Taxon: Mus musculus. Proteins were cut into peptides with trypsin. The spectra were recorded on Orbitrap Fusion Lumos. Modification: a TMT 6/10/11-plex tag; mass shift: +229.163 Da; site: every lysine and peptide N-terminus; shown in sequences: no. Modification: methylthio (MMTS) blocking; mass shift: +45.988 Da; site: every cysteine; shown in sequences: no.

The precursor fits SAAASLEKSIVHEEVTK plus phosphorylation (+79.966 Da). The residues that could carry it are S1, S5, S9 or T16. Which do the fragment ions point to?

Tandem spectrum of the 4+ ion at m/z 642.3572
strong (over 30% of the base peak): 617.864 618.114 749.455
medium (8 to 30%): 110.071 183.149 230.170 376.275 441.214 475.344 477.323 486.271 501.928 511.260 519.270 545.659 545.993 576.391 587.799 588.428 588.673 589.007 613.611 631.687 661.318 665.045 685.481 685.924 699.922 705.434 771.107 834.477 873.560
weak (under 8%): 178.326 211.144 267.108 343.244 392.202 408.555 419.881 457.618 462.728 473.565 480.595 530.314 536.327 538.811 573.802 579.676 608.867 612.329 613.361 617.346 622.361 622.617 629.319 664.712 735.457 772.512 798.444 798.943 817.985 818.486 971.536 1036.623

The location is S9: SAAASLEKS[Phospho]IVHEEVTK. The modification must be on S9, not on S5, to fit b(8) 2+ at 608.867 and b(5) at 617.346. The observation of y(2) at 477.323, y(4) at 705.434 and y(5) at 834.477 is consistent with S9 and inconsistent with T16. ion(s): b(4) at 530.314, b(8) 2+ at 608.867 and b(5) at 617.346 | fits: S9 | does not fit: S1.

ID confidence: 0.98
Fragment assignments:
- 618.114: prec-H3PO4 4+ isotope
- 617.864: prec-H3PO4 4+
- 749.455: b(11)-H3PO4 2+
- 477.323: y(2)
- 705.434: y(4)
- 376.275: y(1)
- 834.477: y(5)
- 110.071: immonium H
- 699.922: b(10)-H3PO4 2+
- 576.391: y(3)
- 486.271: y(6) 2+
- 230.170: tag ion
- 617.346: b(5)
- 608.867: b(8) 2+
- 971.536: y(6)
- 798.943: b(11) 2+ isotope
- 798.444: b(11) 2+
- 818.486: b(12)-H3PO4 2+ isotope
- 530.314: b(4)
- 817.985: b(12)-H3PO4 2+